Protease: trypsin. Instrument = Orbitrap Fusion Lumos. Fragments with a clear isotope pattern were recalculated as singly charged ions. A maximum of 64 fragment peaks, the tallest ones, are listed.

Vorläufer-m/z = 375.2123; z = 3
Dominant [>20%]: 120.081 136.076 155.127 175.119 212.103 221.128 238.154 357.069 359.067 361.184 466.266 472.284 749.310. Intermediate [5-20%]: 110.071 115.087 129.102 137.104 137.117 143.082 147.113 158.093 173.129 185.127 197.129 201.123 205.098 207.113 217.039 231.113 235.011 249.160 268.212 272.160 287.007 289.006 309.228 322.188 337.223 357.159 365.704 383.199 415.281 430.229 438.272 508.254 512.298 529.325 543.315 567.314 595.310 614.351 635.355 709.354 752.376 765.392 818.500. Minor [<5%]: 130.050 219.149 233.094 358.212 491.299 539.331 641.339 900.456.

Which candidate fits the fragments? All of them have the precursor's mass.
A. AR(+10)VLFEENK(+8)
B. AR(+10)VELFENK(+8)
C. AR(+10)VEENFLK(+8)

Best fit: C
Matches among the b and y ions: 3 for A, 4 for B and 9 for C.

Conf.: 0.99
What each peak is:
imm(F) 120.08
b2-NH3 221.13
b2 238.15
b4 466.27
y1 155.13
y2 268.21
y1-H2O 137.12
b3 337.22
b5 595.31
y3 415.28
b6 709.35
a4 438.27
y4-NH3 512.30
a3 309.23
y4 529.33
a5 567.31
y5-NH3 641.34